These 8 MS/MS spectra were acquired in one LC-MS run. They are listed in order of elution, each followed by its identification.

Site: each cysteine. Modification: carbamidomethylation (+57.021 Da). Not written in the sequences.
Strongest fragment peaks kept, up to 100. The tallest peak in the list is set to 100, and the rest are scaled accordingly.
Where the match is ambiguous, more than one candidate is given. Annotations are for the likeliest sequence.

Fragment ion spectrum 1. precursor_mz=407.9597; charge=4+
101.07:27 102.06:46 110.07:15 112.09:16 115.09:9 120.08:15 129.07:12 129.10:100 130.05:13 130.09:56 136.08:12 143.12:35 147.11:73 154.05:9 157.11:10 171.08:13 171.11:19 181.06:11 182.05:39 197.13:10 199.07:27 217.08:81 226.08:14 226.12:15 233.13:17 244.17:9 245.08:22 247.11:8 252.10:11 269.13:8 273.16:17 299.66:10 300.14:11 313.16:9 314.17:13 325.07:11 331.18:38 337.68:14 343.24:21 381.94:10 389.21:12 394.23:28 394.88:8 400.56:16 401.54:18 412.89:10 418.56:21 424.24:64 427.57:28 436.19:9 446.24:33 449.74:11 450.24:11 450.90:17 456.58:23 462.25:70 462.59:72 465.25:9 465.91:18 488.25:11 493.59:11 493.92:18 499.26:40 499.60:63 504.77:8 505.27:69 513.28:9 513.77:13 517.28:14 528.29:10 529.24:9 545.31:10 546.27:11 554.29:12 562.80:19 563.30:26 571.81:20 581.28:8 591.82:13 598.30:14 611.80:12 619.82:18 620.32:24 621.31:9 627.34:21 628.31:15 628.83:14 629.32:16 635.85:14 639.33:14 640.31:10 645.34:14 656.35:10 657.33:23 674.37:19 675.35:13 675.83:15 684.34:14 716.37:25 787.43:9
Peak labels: y(1) +K 147.11 | y(3) +QN 389.21 | y(4) +R 545.31 | y(4)^2+ 273.16 | y(5) +E 674.37 | y(5)^2+ 337.68 | y(6) +L 787.43 | y(6)^2+ 394.23 | y(9)^3+ +RQQ 400.56 | y(10)^2+ +A 635.85 | y(10)^3+ 424.24 | y(11)^3+ +N 462.25 | y(12)^3+ +E 505.27 | b(2) +N(+0.98)E 245.08 | y(1)-H2O 129.10 | y(1)-NH3 130.09 | y(4)-NH3 528.29 | y(5)-H2O 656.35 | y(5)-NH3 657.33 | y(7)-NH3^2+ 449.74 | y(8)-H2O^2+ 513.28 | y(8)-NH3^2+ 513.77 | y(9)-NH3^2+ 591.82 | y(10)-NH3^2+ 627.34 | b(10)-H2O^2+ 611.80 | b(11)-H2O^2+ 675.83 | a(2) 217.08 | immonium Q 101.07 | immonium E 102.06 | immonium R-NH3 112.09 | y(7)-NH3^2+ M+1 450.24 | y(11)^3+ M+1 462.59
Interpretation: N(+0.98)ENARQQLERQNK
P(correct): 90%
Could also be: NEN(+0.98)ARQQLERQNK (confidence 5%)
These differ only in where the modification sits.
Modified residues: deamidation on N1 | Molecular formula: C64H109N25O25 | Calculated monoisotopic mass: 1627.8026 Da

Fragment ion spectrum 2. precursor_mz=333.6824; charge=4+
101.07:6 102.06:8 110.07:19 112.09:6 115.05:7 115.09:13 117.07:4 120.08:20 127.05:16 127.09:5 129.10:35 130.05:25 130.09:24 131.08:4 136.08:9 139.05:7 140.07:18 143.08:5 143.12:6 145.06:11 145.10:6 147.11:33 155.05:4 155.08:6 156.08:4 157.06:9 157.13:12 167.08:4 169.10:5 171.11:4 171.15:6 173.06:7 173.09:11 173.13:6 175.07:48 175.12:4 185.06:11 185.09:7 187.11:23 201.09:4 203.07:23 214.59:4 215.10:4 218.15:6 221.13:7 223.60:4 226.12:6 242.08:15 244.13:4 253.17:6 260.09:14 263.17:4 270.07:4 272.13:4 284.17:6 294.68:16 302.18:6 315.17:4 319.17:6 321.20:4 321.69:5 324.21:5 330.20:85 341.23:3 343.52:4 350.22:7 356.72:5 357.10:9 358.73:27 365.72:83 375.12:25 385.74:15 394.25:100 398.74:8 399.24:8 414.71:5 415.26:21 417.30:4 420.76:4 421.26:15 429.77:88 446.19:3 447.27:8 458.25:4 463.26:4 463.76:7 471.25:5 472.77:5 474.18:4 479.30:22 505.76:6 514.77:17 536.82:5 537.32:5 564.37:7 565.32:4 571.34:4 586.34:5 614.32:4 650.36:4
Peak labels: y(1) +K 147.11 | y(4) +GSR 447.27 | y(6)^2+ +LR 358.73 | y(7)^2+ +A 394.25 | y(7)^3+ 263.17 | y(8)^2+ +A 429.77 | y(9)^2+ +V 479.30 | y(10)^2+ +D 536.82 | y(11)^2+ +G 565.32 | b(2) +DS 203.07 | b(3) +G 260.09 | b(4) +D 375.12 | b(5) +V 474.18 | y(1)-H2O 129.10 | y(1)-NH3 130.09 | y(5)-NH3 586.34 | y(6)-NH3^2+ 350.22 | y(7)-NH3^2+ 385.74 | y(8)-H2O^2+ 420.76 | y(8)-NH3^2+ 421.26 | b(2)-H2O 185.06 | b(3)-H2O 242.08 | b(4)-H2O 357.10 | a(2) 175.07 | a(5) 446.19 | int. AA-CO 115.09 | int. SG-CO 117.07 | int. SG-H2O 127.05 | int. AA 143.08 | int. VA-CO 143.12 | int. SG 145.06 | int. VA 171.11 | int. GD 173.06 | int. DV-CO 187.11 | int. DV 215.10 | int. GDV 272.13 | int. ALR 341.23 | immonium R-NH3 112.09 | y(10)^2+ M+1 537.32
Interpretation: DSGDVAALRGSRK
P(correct): 99%
Modified residues: none | Molecular formula: C53H94N20O20 | Calculated monoisotopic mass: 1330.6953 Da

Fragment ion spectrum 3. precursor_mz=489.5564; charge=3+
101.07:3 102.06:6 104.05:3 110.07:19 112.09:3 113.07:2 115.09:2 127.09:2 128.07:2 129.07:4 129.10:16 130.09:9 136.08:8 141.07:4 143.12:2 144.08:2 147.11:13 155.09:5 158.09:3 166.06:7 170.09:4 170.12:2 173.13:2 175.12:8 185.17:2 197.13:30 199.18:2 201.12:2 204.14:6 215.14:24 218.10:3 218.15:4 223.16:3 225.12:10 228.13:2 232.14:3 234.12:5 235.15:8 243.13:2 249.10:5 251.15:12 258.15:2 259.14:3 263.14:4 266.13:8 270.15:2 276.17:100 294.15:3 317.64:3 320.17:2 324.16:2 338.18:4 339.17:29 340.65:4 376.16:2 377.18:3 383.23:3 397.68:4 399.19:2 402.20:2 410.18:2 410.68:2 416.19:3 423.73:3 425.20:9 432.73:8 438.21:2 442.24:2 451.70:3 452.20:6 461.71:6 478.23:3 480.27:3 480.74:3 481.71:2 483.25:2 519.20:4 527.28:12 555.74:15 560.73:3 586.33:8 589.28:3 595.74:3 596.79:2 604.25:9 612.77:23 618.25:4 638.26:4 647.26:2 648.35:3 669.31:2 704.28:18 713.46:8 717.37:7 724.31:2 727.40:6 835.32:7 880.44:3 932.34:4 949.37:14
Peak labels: y(1) +R 175.12 | y(2) +T 276.17 | y(4) +SD 478.23 | y(5) +C 638.26 | y(6)^2+ +R 397.68 | y(7)^2+ +Q 461.71 | y(9)^2+ +MG 555.74 | y(10)^2+ +N 612.77 | y(11)^2+ +L 669.31 | b(2) +EL 243.13 | y(1)-NH3 158.09 | y(2)-NH3 259.14 | y(8)-NH3^2+ 481.71 | y(10)-NH3^2+ 604.25 | b(2)-H2O 225.12 | b(3)-H2O 339.17 | a(1) 102.06 | a(2) 215.14 | int. RCSD 519.20 | immonium Q 101.07 | immonium M 104.05 | immonium R-NH3 112.09
Interpretation: ELNMGQRCSDTR
P(correct): 99%
Modified residues: only the fixed ones | Molecular formula: C55H95N21O22S2 | Calculated monoisotopic mass: 1465.6402 Da

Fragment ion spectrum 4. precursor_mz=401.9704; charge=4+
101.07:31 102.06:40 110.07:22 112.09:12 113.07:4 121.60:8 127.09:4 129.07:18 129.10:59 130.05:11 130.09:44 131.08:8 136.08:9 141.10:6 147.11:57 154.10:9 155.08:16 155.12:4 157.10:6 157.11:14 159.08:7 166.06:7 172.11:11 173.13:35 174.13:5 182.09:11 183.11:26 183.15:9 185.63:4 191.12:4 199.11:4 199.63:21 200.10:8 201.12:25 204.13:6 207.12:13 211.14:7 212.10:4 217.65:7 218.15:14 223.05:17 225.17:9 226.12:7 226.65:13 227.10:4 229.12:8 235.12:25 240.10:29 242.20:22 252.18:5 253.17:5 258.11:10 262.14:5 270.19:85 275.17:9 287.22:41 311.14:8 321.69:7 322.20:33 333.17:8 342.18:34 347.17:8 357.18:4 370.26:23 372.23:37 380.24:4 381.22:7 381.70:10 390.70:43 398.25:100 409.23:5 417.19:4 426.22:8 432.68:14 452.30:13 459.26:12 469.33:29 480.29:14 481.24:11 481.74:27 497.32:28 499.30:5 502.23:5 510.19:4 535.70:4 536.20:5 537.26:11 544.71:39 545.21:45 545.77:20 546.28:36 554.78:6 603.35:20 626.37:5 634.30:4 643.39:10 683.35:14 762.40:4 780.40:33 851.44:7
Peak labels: y(1) +K 147.11 | y(2) +A 218.15 | y(3) +G 275.17 | y(4) +P 372.23 | y(5) +S 459.26 | y(7) +HS 683.35 | y(7)^2+ 342.18 | y(8) +P 780.40 | y(8)^2+ 390.70 | y(9) +A 851.44 | y(9)^2+ 426.22 | y(11)^2+ +EQ 554.78 | b(2) +RL 270.19 | b(3) +Q 398.25 | b(3)^2+ 199.63 | b(4) +V 497.32 | y(1)-H2O 129.10 | y(1)-NH3 130.09 | y(2)-NH3 201.12 | y(7)-H2O^2+ 333.17 | y(8)-H2O^2+ 381.70 | y(10)-H2O^2+ 481.24 | y(10)-NH3^2+ 481.74 | y(11)-H2O^2+ 545.77 | b(2)-H2O 252.18 | b(2)-NH3 253.17 | b(2)-NH3^2+ 127.09 | b(3)-H2O 380.24 | b(3)-NH3 381.22 | b(3)-NH3^2+ 191.12 | b(4)-NH3 480.29 | a(2) 242.20 | a(3) 370.26 | a(4) 469.33 | int. GA 129.07 | int. PG 155.08 | int. QA-CO 172.11 | int. QA 200.10 | int. PH-CO 207.12 | int. PGA 226.12 | int. VE 229.12 | int. PH 235.12 | int. EQ-H2O 240.10 | int. EQ 258.11 | int. QVE 357.18 | immonium Q 101.07 | immonium E 102.06 | immonium H 110.07 | immonium R-NH3 112.09
Interpretation: RLQVEQAPHSSPGAK
P(correct): 99%
Modified residues: none | Molecular formula: C68H113N23O22 | Calculated monoisotopic mass: 1603.8431 Da

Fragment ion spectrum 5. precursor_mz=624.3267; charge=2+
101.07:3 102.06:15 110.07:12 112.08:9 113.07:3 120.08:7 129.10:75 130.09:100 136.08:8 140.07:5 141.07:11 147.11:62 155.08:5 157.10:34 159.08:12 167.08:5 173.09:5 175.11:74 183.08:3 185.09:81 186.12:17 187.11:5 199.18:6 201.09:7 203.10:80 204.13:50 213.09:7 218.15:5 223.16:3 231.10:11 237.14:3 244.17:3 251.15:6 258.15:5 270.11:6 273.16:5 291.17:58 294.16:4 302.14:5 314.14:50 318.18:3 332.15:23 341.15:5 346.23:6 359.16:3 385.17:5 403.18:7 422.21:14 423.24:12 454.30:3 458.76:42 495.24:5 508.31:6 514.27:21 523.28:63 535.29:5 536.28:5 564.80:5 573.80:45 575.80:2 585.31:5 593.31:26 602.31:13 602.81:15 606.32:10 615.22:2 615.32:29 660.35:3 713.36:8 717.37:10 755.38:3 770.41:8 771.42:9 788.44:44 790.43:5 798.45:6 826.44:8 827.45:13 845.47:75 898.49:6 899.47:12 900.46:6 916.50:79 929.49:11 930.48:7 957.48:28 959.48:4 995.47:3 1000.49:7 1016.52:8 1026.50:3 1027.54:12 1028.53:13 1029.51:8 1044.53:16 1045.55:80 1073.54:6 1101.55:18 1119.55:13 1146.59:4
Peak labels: y(1) +K 147.11 | y(2) +G 204.13 | y(3) +S 291.17 | y(4) +M 422.21 | y(5) +L 535.29 | y(7) +PR 788.44 | y(8) +G 845.47 | y(8)^2+ 423.24 | y(9) +A 916.50 | y(9)^2+ 458.76 | y(10) +E 1045.55 | y(10)^2+ 523.28 | y(11) +T 1146.59 | y(11)^2+ 573.80 | b(2) +TT 203.10 | b(3) +E 332.15 | b(4) +A 403.18 | b(7) +GPR 713.36 | b(8) +L 826.44 | b(9) +M 957.48 | b(10) +S 1044.53 | b(11) +G 1101.55 | y(1)-H2O 129.10 | y(1)-NH3 130.09 | y(2)-H2O 186.12 | y(2)-NH3 187.11 | y(3)-H2O 273.16 | y(7)-NH3 771.42 | y(8)-H2O 827.45 | y(9)-H2O 898.49 | y(9)-NH3 899.47 | y(10)-H2O 1027.54 | y(10)-NH3 1028.53 | y(10)-H2O^2+ 514.27 | y(11)-H2O^2+ 564.80 | b(2)-H2O 185.09 | b(3)-H2O 314.14 | b(4)-H2O 385.17 | b(10)-H2O 1026.50 | a(2) 175.11 | a(8) 798.45 | a(9) 929.49 | a(10) 1016.52 | a(11) 1073.54 | precursor-H2O^2+ 615.32 | int. GP 155.08 | int. EA-CO 173.09 | int. EA-H2O 183.08 | int. EA 201.09 | int. TE-H2O 213.09 | int. TE 231.10 | int. TEA 302.14 | int. TEAG 359.16 | immonium E 102.06
Interpretation: TTEAGPRLMSGK
P(correct): 99%
Modified residues: none | Molecular formula: C51H90N16O18S | Calculated monoisotopic mass: 1246.6340 Da

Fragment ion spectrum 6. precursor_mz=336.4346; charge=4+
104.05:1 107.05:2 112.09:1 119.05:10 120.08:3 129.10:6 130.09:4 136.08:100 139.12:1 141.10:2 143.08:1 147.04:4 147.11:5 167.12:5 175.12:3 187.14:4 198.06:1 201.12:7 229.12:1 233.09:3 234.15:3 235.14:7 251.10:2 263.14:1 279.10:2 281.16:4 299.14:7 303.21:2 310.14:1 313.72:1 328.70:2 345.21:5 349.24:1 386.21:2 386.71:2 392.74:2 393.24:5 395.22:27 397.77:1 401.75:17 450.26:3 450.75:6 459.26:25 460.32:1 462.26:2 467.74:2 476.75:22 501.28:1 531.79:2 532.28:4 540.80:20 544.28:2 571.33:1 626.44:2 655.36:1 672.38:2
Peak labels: y(1) +K 147.11 | y(2) +R 303.21 | y(5)^2+ +TRE 345.21 | y(6)^2+ +L 401.75 | y(7)^2+ +D 459.26 | y(8)^2+ +Y 540.80 | b(2) +VY 263.14 | y(1)-H2O 129.10 | y(1)-NH3 130.09 | y(4)-NH3 571.33 | y(5)-NH3 672.38 | y(6)-H2O^2+ 392.74 | y(6)-NH3^2+ 393.24 | y(7)-H2O^2+ 450.26 | y(7)-NH3^2+ 450.75 | y(8)-H2O^2+ 531.79 | y(8)-NH3^2+ 532.28 | a(2) 235.14 | int. DL-CO 201.12 | int. DL 229.12 | int. YD-CO 251.10 | int. YD 279.10 | immonium R-NH3 112.09 | immonium Y 136.08
Interpretation: VYYDLTRERK
P(correct): 99%
Modified residues: none | Molecular formula: C60H95N17O18 | Calculated monoisotopic mass: 1341.7041 Da

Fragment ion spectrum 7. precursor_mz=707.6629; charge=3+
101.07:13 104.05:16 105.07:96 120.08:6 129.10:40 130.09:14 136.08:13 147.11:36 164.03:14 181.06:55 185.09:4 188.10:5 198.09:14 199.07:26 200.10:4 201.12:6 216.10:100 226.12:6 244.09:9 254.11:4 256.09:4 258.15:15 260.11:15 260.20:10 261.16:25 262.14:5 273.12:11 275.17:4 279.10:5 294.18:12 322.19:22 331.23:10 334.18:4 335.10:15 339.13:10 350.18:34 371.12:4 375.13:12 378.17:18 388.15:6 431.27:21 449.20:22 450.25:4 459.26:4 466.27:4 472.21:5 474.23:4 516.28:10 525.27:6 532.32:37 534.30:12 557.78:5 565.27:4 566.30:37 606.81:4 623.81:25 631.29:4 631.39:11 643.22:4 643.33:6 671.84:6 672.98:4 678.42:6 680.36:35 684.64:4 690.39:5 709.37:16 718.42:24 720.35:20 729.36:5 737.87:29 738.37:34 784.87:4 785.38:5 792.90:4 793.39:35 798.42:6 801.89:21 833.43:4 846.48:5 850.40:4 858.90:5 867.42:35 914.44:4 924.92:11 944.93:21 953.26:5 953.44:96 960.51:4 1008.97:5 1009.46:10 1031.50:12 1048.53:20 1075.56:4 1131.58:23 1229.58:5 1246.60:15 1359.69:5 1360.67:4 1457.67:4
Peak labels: y(1) +K 147.11 | y(2) +Q 275.17 | y(3) +R 431.27 | y(4) +T 532.32 | y(5) +V 631.39 | y(6) +S 718.42 | y(7) +Q 846.48 | y(8) +N 960.51 | y(10) +GN 1131.58 | y(10)^2+ 566.30 | y(11) +N(+0.98) 1246.60 | y(11)^2+ 623.81 | y(12) +L 1359.69 | y(12)^2+ 680.36 | y(13)^2+ +D 737.87 | y(14)^2+ +Q 801.89 | y(15)^2+ +M 867.42 | y(16)^2+ +D 924.92 | y(17)^2+ +G 953.44 | b(2) +SQ 216.10 | b(3) +G 273.12 | b(4) +D 388.15 | y(1)-H2O 129.10 | y(1)-NH3 130.09 | y(2)-NH3 258.15 | y(10)-NH3^2+ 557.78 | y(11)-NH3 1229.58 | y(12)-NH3^2+ 671.84 | y(13)-NH3^2+ 729.36 | y(14)-H2O^2+ 792.90 | y(14)-NH3^2+ 793.39 | y(15)-NH3^2+ 858.90 | y(17)-NH3^2+ 944.93 | y(18)-NH3^2+ 1008.97 | b(2)-H2O 198.09 | b(2)-NH3 199.07 | b(3)-NH3 256.09 | b(4)-NH3 371.12 | a(2) 188.10 | int. VT 201.12 | int. QD 244.09 | int. MQ 260.11 | int. DMQ 375.13 | int. QDLN(+0.98) 472.21 | immonium Q 101.07 | immonium M 104.05 | y(13)^2+ M+1 738.37
Interpretation: SQGDMQDLN(+0.98)GNNQSVTRQK
P(correct): 99%
Modified residues: deamidation on N9 | Molecular formula: C82H137N29O35S | Calculated monoisotopic mass: 2119.9553 Da

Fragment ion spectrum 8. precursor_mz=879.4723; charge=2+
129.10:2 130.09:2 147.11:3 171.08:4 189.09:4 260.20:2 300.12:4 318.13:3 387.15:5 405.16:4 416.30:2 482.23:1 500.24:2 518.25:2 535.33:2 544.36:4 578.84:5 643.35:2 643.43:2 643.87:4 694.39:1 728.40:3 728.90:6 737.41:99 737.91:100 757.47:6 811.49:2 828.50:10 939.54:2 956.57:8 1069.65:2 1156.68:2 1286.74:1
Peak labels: y(1) +K 147.11 | y(2) +L 260.20 | y(3) +R 416.30 | y(4) +Q 544.36 | y(6) +NV 757.47 | y(7) +A 828.50 | y(8) +Q 956.57 | y(9) +L 1069.65 | y(9)^2+ 535.33 | y(10) +S 1156.68 | y(10)^2+ 578.84 | y(13)^2+ +STE 737.41 | y(1)-H2O 129.10 | y(1)-NH3 130.09 | y(7)-NH3 811.49 | y(8)-NH3 939.54 | y(13)-H2O^2+ 728.40 | y(13)-NH3^2+ 728.90 | int. ST-H2O 171.08 | int. ST 189.09 | int. STE-H2O 300.12 | int. STE 318.13 | int. STES 405.16 | y(13)^2+ M+1 737.91
Interpretation: (+42.01)-NKSTESLQANVQRLK
P(correct): 90%
Modified residues: acetylation on the N-terminus | Molecular formula: C73H128N24O26 | Calculated monoisotopic mass: 1756.9432 Da

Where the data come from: The specimen is from Homo sapiens. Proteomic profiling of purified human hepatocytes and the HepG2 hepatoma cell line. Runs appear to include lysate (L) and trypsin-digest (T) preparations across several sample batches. Sample details: method: Q Exactive, LC-MS/MS. Proteolytic enzyme: trypsin. Fragmentation method: HCD.